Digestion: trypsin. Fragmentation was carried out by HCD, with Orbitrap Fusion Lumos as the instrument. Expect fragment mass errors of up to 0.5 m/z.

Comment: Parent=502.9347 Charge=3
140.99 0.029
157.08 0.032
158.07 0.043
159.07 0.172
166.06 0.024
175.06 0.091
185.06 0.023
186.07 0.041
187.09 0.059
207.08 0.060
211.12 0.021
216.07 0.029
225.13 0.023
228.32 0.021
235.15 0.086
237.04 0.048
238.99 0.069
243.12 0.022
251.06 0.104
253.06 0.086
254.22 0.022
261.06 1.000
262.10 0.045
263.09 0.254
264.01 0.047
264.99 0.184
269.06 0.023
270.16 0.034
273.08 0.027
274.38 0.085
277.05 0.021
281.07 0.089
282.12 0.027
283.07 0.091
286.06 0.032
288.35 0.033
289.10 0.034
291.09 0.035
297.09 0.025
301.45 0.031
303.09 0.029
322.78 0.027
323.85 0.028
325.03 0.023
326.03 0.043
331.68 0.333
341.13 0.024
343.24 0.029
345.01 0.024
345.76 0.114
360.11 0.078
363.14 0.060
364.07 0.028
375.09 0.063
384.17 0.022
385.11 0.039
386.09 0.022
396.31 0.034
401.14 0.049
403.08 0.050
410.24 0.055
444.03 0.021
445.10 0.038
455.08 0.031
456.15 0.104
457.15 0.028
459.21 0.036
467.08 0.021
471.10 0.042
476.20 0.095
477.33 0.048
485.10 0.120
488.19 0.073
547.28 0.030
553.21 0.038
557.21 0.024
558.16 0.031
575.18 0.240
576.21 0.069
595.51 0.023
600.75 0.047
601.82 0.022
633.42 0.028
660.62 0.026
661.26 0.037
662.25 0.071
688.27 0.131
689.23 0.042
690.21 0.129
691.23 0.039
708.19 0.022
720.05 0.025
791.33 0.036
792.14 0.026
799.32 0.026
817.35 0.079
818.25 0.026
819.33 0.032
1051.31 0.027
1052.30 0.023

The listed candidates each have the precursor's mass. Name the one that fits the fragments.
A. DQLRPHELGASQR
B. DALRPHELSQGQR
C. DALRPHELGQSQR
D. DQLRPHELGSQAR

Choice B, DALRPHELSQGQR.

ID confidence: confident
Peak annotations: 159.07 a2; 175.06 y1; 283.07 b3-NH3; 303.09 y2; 345.76 b6(2+); 360.11 y3; 456.15 b4; 457.15 b4 M+1; 488.19 y4; 553.21 b5; 557.21 y5-H2O; 575.18 y5; 576.21 y5 M+1; 688.27 y6; 689.23 y6 M+1; 690.21 b6; 691.23 b6 M+1; 817.35 y7; 818.25 y7 M+1; 819.33 b7